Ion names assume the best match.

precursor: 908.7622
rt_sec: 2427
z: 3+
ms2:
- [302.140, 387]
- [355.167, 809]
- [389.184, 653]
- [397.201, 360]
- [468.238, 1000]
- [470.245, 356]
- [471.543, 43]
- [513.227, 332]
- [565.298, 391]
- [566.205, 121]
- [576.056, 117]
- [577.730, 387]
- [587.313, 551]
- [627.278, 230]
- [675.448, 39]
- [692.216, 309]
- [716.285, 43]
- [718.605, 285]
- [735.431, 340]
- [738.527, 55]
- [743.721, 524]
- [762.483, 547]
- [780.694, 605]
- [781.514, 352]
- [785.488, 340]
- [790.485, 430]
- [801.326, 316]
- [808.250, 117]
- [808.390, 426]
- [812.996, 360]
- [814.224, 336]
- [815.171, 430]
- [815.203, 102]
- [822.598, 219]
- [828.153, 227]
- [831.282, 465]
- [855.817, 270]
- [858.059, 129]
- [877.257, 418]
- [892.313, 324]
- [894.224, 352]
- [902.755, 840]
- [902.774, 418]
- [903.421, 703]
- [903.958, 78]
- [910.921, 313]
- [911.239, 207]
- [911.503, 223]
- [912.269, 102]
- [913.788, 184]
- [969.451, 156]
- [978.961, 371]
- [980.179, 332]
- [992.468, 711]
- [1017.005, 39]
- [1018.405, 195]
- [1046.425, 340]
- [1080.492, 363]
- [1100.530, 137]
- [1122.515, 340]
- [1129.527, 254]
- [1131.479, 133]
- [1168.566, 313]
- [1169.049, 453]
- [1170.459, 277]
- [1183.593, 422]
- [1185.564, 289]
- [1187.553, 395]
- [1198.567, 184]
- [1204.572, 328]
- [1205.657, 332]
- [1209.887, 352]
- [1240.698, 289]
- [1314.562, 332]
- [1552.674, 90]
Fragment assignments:
355.167: b4
389.184: y3
468.238: b5
565.298: b6
577.730: y9^2
587.313: b12^2
627.278: y5
902.774: prec-H2O^3
992.468: y16-H2O^2
1080.492: y18^2
1168.566: b21^2
1185.564: y20^2
Candidate: PGAELPTGTHVLFLHHTEC(+57.02)THSPW, 0.30; or another sequence or form, 0.70

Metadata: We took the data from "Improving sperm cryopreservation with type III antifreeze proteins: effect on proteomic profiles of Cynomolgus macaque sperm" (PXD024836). Sample details: organism: Macaca fascicularis; material: sperm. Cleavage enzyme: trypsin. MS used: timsTOF Pro.